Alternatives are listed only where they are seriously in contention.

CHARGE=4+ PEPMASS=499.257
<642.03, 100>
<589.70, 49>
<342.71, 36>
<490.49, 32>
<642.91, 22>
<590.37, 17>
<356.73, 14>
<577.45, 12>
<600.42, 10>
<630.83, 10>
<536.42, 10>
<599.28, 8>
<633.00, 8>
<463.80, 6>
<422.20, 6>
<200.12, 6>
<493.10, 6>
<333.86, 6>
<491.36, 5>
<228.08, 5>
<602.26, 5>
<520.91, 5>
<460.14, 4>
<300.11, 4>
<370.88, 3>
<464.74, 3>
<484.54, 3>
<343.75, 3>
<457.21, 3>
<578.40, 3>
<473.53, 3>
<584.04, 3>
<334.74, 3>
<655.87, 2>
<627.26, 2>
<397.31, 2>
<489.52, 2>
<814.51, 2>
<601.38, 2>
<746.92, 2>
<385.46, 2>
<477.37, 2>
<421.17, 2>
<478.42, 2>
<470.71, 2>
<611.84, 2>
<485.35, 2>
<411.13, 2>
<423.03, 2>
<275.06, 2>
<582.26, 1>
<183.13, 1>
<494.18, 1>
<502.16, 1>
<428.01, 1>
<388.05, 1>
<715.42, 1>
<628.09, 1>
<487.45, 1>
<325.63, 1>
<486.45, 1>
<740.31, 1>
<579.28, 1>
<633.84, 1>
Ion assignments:
* 342.71 = y6++
* 520.91 = y9++
* 577.45 = y10++
* 642.03 = y11++
* 536.42 = y14+++
* 599.28 = b5
* 356.73 = b6++
* 655.87 = b11++
* 200.12 = a2
* 589.70 = y15+++ or b10-H2O++
Best match: NLC(+57.02)NPIEIIKDEN(+0.98)GHVK, probability 0.90
Calculated monoisotopic mass: 1992.9939 Da
Order taken from the database: N1-C3, N4-P5, I9-D11, E12-K17

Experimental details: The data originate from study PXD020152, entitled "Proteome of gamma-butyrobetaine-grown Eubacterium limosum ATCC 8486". Source organism: Eubacterium limosum. Experimental condition: strain: ATCC 8486; genome: CP019962.1; material: cells; treatment: gamma-butyrobetaine as growth substrate; dose: 50 mM; medium: defined anaerobic low salt medium. The digest was prepared with trypsin. The instrument was Orbitrap Fusion. Fragments were measured at unit resolution, so match them within 0.5 m/z.